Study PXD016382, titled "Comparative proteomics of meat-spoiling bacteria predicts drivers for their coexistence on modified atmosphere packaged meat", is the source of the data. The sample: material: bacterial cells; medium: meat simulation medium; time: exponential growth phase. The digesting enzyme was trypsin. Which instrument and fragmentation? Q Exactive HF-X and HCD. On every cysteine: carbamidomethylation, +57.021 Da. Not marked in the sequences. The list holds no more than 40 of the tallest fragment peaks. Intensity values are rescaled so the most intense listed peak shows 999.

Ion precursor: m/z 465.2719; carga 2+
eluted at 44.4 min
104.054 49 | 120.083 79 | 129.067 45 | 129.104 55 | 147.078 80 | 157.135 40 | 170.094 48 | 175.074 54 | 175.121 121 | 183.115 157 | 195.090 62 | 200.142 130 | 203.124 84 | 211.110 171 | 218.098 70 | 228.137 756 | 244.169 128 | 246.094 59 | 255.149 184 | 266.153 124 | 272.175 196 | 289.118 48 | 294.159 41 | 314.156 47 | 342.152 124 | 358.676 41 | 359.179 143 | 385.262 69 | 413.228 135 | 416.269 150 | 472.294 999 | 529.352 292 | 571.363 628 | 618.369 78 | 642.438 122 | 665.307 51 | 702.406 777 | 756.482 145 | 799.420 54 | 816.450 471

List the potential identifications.
INMVSIPR (99%)

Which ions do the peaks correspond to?
104.054 → imm M
175.121 → y(1)
200.142 → a(2)
211.110 → b(2)-NH3
218.098 → internal NM-CO
228.137 → b(2)
246.094 → internal NM
255.149 → y(2)-NH3
272.175 → y(2)
342.152 → b(3)-NH3
359.179 → b(3)
385.262 → y(3)
472.294 → y(4)
571.363 → y(5)
702.406 → y(6)
799.420 → y(7)-NH3
816.450 → y(7)

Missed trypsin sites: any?
No site was missed.

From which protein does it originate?
Cell envelope-related function transcriptional attenuator common domain-containing protein (CKN69_00300, A0A5F0MH90, Carnobacterium divergens), residues 120 to 127; it is shared, with other genes numbering 2.

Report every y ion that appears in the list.
y1, y2, y3, y4, y5, y6 and y7.

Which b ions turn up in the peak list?
b2 and b3.